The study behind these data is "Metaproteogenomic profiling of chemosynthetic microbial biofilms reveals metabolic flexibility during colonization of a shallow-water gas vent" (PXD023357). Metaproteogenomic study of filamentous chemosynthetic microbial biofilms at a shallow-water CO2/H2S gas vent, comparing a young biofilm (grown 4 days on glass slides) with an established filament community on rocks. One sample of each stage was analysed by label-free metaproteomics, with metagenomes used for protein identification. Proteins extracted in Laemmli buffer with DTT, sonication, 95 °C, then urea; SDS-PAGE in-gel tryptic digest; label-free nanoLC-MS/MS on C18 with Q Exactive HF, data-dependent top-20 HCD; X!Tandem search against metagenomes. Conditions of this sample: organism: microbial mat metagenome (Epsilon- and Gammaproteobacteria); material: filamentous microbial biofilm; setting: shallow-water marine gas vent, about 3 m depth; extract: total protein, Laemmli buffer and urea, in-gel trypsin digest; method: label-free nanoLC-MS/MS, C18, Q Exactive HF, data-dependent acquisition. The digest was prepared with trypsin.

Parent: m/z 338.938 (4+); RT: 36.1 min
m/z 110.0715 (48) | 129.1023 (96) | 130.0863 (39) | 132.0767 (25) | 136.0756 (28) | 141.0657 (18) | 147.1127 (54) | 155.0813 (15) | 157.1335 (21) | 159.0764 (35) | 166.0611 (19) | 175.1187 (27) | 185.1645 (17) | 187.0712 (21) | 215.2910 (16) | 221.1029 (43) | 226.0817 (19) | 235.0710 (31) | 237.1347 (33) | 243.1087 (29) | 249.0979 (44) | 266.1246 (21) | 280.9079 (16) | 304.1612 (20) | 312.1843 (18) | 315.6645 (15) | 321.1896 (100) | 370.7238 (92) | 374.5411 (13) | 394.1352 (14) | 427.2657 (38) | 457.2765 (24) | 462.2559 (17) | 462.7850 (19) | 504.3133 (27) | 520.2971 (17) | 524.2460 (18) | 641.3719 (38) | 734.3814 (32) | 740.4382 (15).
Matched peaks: y1 147.1127, y4 504.3133, y5 641.3719, y5^2 321.1896, y6 740.4382, y6^2 370.7238, y7^2 427.2657, y8^2 462.7850, y9^2 520.2971, b2 243.1087, y1-18 129.1023, y1-17 130.0863, y5-18^2 312.1843, b2-17 226.0817, internal AD-28 159.0764, internal AD 187.0712, internal VH 237.1347, internal HQ 266.1246, H immonium 110.0715
Assignment: NQADALVHQTKK (0.99)
PTMs: none; Chemical formula: C57H97N19O19; Monoisotopic mass: 1351.7208 Da; Bond coverage: 8 of 11; Measured neutral mass: 1351.723 Da